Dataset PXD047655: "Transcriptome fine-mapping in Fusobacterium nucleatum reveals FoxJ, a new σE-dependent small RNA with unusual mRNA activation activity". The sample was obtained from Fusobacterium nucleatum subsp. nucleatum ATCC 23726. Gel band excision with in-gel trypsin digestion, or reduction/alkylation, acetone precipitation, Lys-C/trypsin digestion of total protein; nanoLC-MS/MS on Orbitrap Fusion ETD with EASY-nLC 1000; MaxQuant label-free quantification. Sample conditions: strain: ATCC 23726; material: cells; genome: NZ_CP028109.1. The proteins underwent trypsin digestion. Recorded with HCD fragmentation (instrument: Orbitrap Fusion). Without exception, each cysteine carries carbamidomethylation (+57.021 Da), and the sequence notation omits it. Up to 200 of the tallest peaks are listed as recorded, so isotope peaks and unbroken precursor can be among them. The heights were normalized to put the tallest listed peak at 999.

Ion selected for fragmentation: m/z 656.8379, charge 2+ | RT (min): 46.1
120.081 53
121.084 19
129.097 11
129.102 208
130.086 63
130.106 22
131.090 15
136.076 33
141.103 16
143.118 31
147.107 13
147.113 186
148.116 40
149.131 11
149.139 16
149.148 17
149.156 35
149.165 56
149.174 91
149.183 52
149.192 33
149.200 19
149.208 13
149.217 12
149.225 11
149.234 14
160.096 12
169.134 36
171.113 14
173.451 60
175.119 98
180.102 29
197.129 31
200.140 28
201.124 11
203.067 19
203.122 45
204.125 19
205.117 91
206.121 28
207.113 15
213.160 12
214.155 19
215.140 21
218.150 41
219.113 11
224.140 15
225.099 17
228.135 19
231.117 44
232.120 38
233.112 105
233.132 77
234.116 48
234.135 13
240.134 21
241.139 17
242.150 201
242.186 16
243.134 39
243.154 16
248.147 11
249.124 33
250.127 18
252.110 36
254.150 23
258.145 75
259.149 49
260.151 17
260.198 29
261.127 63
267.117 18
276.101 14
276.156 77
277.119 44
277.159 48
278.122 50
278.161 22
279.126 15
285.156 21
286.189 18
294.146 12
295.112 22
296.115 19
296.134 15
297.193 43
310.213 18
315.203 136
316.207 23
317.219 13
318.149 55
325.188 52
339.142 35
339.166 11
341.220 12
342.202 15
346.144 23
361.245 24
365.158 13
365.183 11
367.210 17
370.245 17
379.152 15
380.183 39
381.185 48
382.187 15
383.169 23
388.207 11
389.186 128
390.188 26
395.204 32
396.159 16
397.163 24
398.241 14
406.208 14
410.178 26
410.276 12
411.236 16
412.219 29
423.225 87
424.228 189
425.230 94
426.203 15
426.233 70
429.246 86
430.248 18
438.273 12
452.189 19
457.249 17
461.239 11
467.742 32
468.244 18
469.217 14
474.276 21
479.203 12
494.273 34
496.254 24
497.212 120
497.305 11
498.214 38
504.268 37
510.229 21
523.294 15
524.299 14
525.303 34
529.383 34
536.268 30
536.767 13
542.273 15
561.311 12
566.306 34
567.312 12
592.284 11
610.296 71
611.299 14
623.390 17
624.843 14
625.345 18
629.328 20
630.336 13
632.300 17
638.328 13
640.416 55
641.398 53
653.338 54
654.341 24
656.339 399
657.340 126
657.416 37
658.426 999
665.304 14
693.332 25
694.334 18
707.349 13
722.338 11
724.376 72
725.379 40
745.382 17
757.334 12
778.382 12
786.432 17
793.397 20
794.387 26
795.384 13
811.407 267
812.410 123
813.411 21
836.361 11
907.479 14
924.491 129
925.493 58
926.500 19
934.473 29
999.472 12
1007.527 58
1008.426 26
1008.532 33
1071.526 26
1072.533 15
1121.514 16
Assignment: AGIM[Oxidation]ISASHNPAK
Confidence in the match: 0.99
Modified residues: oxidation on M4; Calculated mass: 1311.6605 Da; Matched intensity: 33%; Cleavages seen: 10 of 12; From protein: Phosphoglucosamine mutase (glmM, Q8R6A7); Position in protein: 96-108; Species: Fusobacterium nucleatum; Precursor neutral mass: 1311.661 Da; Residues whose order the peaks leave open: A1-I3
Assignments: {"129.102": "y1-H2O", "130.086": "y1-NH3", "130.106": "y1-H2O iso1", "131.090": "y1-NH3 iso1", "147.113": "y1", "148.116": "y1 iso1", "200.140": "y2-H2O", "201.124": "y2-NH3", "214.155": "a3", "218.150": "y2", "224.140": "b3-H2O", "242.150": "b3", "243.154": "b3 iso1", "296.134": "internal ASH", "297.193": "y3-H2O", "315.203": "y3", "316.207": "y3 iso1", "318.149": "internal GIM[Oxidation]", "325.188": "b4-CH4SO", "339.142": "internal SHN", "383.169": "internal SASH", "389.186": "b4", "390.188": "b4 iso1", "406.208": "y8++", "410.178": "internal ASHN", "411.236": "y4-H2O", "412.219": "y4-NH3", "429.246": "y4", "430.248": "y4 iso1", "438.273": "b5-CH4SO", "504.268": "y10-CH4SO++", "525.303": "b6-CH4SO", "536.268": "y10++", "536.767": "y10++ iso1", "566.306": "y5", "567.312": "y5 iso1", "624.843": "precursor-CH4SO++", "625.345": "precursor-CH4SO++ iso1", "653.338": "y6", "654.341": "y6 iso1", "707.349": "y7-NH3", "724.376": "y7", "725.379": "y7 iso1", "793.397": "y8-H2O", "794.387": "y8-NH3", "795.384": "y8-NH3 iso1", "811.407": "y8", "812.410": "y8 iso1", "813.411": "y8 iso2", "924.491": "y9", "925.493": "y9 iso1", "926.500": "y9 iso2", "934.473": "b10-CH4SO", "1007.527": "y10-CH4SO", "1008.532": "y10-CH4SO iso1", "1071.526": "y10", "1072.533": "y10 iso1"}